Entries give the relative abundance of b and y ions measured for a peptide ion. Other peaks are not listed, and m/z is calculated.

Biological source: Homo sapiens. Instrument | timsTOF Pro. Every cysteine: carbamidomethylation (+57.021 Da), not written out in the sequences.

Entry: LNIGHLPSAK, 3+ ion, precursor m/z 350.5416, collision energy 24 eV
305.182 999 y3+
402.235 603 y4+
416.737 999 b8++
515.319 844 y5+
535.299 336 b5+
709.399 422 y7+

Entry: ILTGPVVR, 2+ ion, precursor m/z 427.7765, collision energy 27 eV
227.175 362 b2+
373.256 327 y3+
470.309 397 y4+
527.330 262 y5+
628.378 999 y6+
741.462 336 y7+

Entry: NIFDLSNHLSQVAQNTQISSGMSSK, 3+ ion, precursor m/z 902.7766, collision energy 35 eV
603.314 650 b5+
683.303 621 y7+
684.849 902 b12++
796.387 960 y8+
826.899 495 y16++
1025.493 999 y10+
1054.532 242 b9+
1139.536 679 y11+
1338.632 427 y13+

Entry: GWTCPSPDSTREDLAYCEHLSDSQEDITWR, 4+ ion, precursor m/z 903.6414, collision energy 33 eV
244.108 741 b2+
345.156 731 b3+
474.233 999 y7++
505.186 783 b4+
602.239 598 b5+
618.778 968 y10++
689.271 979 b6+
690.357 227 y5+
743.850 721 y12++
837.365 690 b15++
888.386 196 y14++
969.918 227 y15++
1034.490 525 y8+
1089.431 103 b10+
1149.517 639 y9+
1188.505 371 b20++
1349.633 371 y11+

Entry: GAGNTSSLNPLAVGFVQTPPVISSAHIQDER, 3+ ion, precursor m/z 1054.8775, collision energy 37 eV
300.130 228 b4+
304.162 951 y2+
401.178 714 b5+
488.210 400 b6+
547.247 732 y4+
575.242 542 b7+
660.331 657 y5+
688.326 904 b8+
724.878 742 y13++
775.402 771 y14++
797.390 533 y6+
802.369 381 b9+
888.966 276 y16++
991.010 428 y18++
1012.506 181 b11+
1040.545 714 y19++
1042.491 999 y9+
1076.063 599 y20++
1083.543 533 b12+
1181.132 628 y22++
1182.611 228 b13+
1238.153 361 y23++
1351.696 238 y12+
1381.727 628 y26++
1432.251 533 y27++
1448.749 200 y13+